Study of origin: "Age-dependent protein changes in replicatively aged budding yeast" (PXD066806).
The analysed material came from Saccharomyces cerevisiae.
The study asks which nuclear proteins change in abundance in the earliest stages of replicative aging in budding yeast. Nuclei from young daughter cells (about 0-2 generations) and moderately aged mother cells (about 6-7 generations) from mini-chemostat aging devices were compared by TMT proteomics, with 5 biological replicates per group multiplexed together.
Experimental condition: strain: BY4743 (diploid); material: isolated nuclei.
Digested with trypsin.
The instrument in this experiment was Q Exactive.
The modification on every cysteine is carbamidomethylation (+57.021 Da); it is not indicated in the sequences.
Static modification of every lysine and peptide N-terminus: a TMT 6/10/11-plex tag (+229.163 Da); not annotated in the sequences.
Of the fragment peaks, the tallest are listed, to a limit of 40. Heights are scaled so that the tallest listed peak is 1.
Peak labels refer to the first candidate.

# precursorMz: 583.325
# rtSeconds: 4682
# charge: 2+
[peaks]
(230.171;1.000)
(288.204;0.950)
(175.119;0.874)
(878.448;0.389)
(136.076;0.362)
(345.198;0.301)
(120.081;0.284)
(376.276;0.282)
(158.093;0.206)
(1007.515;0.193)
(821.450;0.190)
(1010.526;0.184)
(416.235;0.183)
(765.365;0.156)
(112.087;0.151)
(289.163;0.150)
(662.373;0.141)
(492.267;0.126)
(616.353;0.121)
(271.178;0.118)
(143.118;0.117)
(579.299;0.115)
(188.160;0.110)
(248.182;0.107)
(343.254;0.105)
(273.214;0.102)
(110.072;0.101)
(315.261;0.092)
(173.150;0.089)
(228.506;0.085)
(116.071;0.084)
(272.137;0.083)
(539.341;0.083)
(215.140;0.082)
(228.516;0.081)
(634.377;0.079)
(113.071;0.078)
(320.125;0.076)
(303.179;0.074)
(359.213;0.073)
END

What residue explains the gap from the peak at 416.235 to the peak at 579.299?
Subtraction gives 163.064, which matches the residue mass of tyrosine (Y) (163.063).

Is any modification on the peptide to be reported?
None.

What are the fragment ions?
112.09 -> imm R-NH3, 136.08 -> imm Y, 158.09 -> y1-NH3, 175.12 -> y1, 230.17 -> intact tag, 271.18 -> y2-NH3, 288.20 -> y2, 359.21 -> b1, 416.24 -> b2, 579.30 -> b3, 765.37 -> b5, 878.45 -> b6

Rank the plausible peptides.
EGYEGLLR
Conf.: very high

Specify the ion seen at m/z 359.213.
The signal at m/z 359.213 corresponds to b1, namely the first residue (E), charge 1+.